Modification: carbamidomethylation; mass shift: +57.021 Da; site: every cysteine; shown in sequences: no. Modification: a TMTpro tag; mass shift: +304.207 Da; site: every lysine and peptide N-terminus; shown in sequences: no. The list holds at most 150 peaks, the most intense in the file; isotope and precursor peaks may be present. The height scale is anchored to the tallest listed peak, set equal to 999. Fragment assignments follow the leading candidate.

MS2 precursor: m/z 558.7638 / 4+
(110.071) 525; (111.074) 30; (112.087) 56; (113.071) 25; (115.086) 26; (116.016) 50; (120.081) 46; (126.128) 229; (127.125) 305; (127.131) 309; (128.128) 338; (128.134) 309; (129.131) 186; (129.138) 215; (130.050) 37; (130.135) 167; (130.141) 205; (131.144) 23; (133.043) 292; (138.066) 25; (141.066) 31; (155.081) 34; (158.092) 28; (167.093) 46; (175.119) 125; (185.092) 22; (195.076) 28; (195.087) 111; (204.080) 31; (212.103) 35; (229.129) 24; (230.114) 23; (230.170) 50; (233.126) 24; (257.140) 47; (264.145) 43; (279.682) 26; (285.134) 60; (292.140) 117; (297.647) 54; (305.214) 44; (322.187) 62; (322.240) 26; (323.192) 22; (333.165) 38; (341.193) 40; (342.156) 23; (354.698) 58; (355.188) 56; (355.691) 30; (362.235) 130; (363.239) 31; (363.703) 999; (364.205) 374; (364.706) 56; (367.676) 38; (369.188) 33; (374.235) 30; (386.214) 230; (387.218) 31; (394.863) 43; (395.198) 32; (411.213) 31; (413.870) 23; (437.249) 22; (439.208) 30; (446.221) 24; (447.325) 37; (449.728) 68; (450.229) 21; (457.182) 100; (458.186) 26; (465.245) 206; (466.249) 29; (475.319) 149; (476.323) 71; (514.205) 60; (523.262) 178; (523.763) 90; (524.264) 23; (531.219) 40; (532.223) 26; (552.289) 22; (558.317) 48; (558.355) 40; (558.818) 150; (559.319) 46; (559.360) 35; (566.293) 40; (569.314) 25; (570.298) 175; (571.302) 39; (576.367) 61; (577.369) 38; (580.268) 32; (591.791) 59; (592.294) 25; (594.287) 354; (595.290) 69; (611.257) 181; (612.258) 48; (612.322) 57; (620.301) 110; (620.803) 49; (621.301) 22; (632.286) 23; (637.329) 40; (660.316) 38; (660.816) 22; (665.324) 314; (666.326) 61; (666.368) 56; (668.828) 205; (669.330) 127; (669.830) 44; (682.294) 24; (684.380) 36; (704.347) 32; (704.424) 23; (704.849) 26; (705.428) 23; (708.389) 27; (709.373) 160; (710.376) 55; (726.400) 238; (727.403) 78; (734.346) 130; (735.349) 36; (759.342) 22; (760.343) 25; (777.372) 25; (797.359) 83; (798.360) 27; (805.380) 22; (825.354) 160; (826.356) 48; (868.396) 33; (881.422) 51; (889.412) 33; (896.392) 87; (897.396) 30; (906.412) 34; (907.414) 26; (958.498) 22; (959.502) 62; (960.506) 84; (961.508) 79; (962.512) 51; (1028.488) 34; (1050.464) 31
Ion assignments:
175.119 y1 +R
386.214 y4 +PGG
726.400 y7 +PSR
363.703 y7^2
449.728 y9^2 +GD
523.262 y10^2 +F
591.791 y11^2 +H
394.863 y11^3
620.301 y12^2 +G
413.870 y12^3
668.828 y13^2 +P
446.221 y13^3
704.347 y14^2 +A
465.245 b1 +C
594.287 b2 +E
665.324 b3 +A
825.354 b4 +C
896.392 b5 +A
1050.464 b7 +PG
158.092 y1-17
369.188 y4-17
612.322 y6-17
708.389 y7-18
709.373 y7-17
354.698 y7-18^2
355.188 y7-17^2
881.422 y9-17
1028.488 y10-17
660.316 y13-17^2
437.249 a1
566.293 a2
637.329 a3
797.359 a4
868.396 a5
155.081 internal PG
167.093 internal GH-28
185.092 internal PS
195.087 internal GH
212.103 internal PGG
257.140 internal HF-28
285.134 internal HF
292.140 internal PGH
341.193 internal PSR
342.156 internal GHF
439.208 internal PGHF
457.182 internal HFGD
552.289 internal PSRPGG
611.257 internal PGHFGD
110.071 imm(H)
112.087 imm(R-17)
120.081 imm(F)
133.043 imm(C(cam))
305.214 whole tag
126.128 reporter ion
127.125 reporter ion
127.131 reporter ion
128.128 reporter ion
128.134 reporter ion
129.131 reporter ion
129.138 reporter ion
130.135 reporter ion
130.141 reporter ion
131.144 reporter ion
111.074 imm(H) isotope
355.691 y7-17^2 isotope
364.205 y7^2 isotope
364.706 y7^2 2nd isotope
387.218 y4 isotope
395.198 y11^3 isotope
450.229 y9^2 isotope
458.186 internal HFGD isotope
466.249 b1 isotope
523.763 y10^2 isotope
524.264 y10^2 2nd isotope
592.294 y11^2 isotope
595.290 b2 isotope
612.258 internal PGHFGD isotope
620.803 y12^2 isotope
621.301 y12^2 2nd isotope
660.816 y13-17^2 isotope
666.326 b3 isotope
669.330 y13^2 isotope
669.830 y13^2 2nd isotope
704.849 y14^2 isotope
710.376 y7-17 isotope
727.403 y7 isotope
798.360 a4 isotope
826.356 b4 isotope
897.396 b5 isotope
What it could be:
- CEACAPGHFGDPSRPGGR (0.99)
Mass error: -1.1 ppm
Intensity explained: 78%
Bond coverage: 12 of 17
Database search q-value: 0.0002
Taxon: Homo sapiens
Measured neutral mass: 2231.026 Da

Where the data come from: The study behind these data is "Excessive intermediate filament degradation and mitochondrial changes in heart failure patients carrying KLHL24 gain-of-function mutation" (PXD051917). Species sampled: Homo sapiens. The digest was prepared with trypsin. Instrument used: Orbitrap Exploris 480. Fragmentation used: HCD.